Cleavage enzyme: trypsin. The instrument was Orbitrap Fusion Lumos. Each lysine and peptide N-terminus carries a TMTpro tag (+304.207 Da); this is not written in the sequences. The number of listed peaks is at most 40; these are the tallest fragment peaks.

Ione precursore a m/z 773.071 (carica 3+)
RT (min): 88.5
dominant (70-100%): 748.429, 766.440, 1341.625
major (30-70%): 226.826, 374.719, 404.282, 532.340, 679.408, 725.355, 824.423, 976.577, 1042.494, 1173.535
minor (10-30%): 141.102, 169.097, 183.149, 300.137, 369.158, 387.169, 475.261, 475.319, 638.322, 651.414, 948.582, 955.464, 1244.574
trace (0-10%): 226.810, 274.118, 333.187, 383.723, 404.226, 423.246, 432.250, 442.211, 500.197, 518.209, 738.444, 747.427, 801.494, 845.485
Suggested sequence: VAGFSPIPAMSMVSYAAGTR (almost certain)
Calculated monoisotopic mass: 2316.1931 Da
Matched intensity: 84%
Bonds covered: 16 of 19
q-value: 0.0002
Residues whose order the peaks leave open: P6-I7, G18-R20
Annotation: 141.10 is internal-PA-CO, 169.10 is internal-PA, 300.14 is internal-PAM, 333.19 is y3, 387.17 is internal-PAMS, 404.23 is y4, 404.28 is b1, 475.26 is y5, 475.32 is b2, 518.21 is internal-PAMSM, 532.34 is b3, 638.32 is y6, 651.41 is a4, 679.41 is b4, 725.36 is y7, 738.44 is a5, 748.43 is b5-H2O, 766.44 is b5, 824.42 is y8, 845.49 is b6-H2O, 948.58 is a7, 955.46 is y9, 976.58 is b7, 1042.49 is y10, 1173.54 is y11, 1244.57 is y12, 1341.63 is y13